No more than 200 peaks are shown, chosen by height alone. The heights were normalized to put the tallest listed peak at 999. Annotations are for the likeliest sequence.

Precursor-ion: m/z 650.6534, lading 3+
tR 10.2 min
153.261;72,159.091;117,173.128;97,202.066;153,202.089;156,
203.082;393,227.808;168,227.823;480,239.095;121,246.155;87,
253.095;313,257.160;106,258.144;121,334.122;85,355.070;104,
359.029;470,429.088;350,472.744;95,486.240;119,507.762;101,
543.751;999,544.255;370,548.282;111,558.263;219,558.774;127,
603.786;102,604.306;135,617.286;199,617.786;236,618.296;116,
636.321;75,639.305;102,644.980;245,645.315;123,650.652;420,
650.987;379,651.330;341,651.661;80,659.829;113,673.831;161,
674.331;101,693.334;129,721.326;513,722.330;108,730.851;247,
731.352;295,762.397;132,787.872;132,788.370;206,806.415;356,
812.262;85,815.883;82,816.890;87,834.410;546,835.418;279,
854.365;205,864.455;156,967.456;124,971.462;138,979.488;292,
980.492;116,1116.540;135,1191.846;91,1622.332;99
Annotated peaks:
604.306	y5
864.455	y7
979.488	y8
1116.540	y9
558.774	y9²⁺
558.263	b5
721.326	b6
834.410	b7
971.462	b8
486.240	b8²⁺
543.751	b9²⁺
617.286	b10²⁺
673.831	b11²⁺
730.851	b12²⁺
787.872	b13²⁺
257.160	y2-H2O
258.144	y2-NH3
816.890	y13-NH3²⁺
693.334	a6
806.415	a7
644.980	p-NH3³⁺
650.652	p³⁺
253.095	internal HD
544.255	b9²⁺+i
617.786	b10²⁺+i
645.315	p-NH3³⁺+i
650.987	p³⁺+i
674.331	b11²⁺+i
722.330	b6+i
731.352	b12²⁺+i
788.370	b13²⁺+i
835.418	b7+i
980.492	y8+i
Potential peptides:
1) SRGEQYLHDFINNTQK | confident, 99%
PTMs: none; Chemical formula: C84H128N26O28; Monoisotopic mass: 1948.9391 Da; Precursor error: -0.4 ppm; Intensity explained: 62%; Bonds covered: 9 of 15; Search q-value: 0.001; Observed mass: 1948.938 Da; Order not fixed by the main ion series: S1-Q5, T14-K16

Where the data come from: Derived from Campylobacter jejuni. Protein cleavage by trypsin. The experiment used Orbitrap Exploris 240 as its mass spectrometer.